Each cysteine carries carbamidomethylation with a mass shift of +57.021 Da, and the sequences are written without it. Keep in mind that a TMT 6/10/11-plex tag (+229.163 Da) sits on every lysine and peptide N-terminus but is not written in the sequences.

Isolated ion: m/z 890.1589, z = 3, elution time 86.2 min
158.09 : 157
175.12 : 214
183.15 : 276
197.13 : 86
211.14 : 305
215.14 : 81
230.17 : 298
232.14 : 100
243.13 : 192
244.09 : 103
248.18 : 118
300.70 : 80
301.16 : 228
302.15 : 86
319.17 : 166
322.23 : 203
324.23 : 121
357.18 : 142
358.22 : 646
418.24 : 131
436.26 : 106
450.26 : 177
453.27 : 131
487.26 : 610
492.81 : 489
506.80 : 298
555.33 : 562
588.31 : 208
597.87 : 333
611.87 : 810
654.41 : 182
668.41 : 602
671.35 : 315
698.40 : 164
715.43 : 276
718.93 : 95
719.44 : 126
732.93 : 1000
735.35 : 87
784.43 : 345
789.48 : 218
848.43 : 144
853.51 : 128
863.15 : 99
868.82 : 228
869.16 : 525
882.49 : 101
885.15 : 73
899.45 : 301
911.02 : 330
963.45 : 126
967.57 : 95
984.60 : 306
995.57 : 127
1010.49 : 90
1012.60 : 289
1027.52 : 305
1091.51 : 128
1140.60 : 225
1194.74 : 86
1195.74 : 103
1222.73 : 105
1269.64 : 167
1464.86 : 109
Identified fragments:
175.12  y1 +R
232.14  y2 +G
319.17  y3 +S
418.24  y4 +V
487.26  y5 +S[-18.0106]
588.31  y6 +T
735.35  y7 +M[+15.9949]
848.43  y8 +I
963.45  y9 +D
1091.51  y10 +Q
300.70  b3^2 +TLR
715.43  b4 +D
358.22  b4^2
450.26  b6^2 +PS
1012.60  b7 +L
506.80  b7^2
555.33  b8^2 +P
1222.73  b9 +L
611.87  b9^2
668.41  b10^2 +L
1464.86  b11 +E
732.93  b11^2
789.48  b12^2 +L
853.51  b13^2 +Q
911.02  b14^2 +D
967.57  b15^2 +I
158.09  y1-NH3
301.16  y3-H2O
302.15  y3-NH3
671.35  y7-CH4SO
784.43  y8-CH4SO
899.45  y9-CH4SO
1027.52  y10-CH4SO
1140.60  y11-CH4SO
1269.64  y12-CH4SO
698.40  b4-NH3
882.49  b6-NH3
995.57  b7-NH3
984.60  a7
1194.74  a9
868.82  parent-CH4SO^3
183.15  int(LP-CO)
211.14  int(LP)
215.14  int(LE-CO)
243.13  int(LE)
244.09  int(QD)
324.23  int(LPL)
357.18  int(LQD)
453.27  int(PLLE)
230.17  cleaved tag
869.16  parent-CH4SO^3 13C
1195.74  a9 13C
Match: TLRDPSLPLLELQDIM[+15.9949]TS[-18.0106]VSGR (confidence 80%); or TLRDPSLPLLELQDIM[+15.9949]T[-18.0106]SVSGR (confidence 10%)
Same sequence; the site is what is uncertain.
Protein match: Acetyl-CoA carboxylase 1 (Acaca, Q5SWU9) | Protein positions: 887-908 | Observed mass: 2667.455 Da

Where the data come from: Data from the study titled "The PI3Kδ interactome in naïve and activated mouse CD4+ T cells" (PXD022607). The biological source of the sample is Mus musculus. The proteins underwent trypsin digestion. Fragmentation: HCD; instrument: Q Exactive Plus.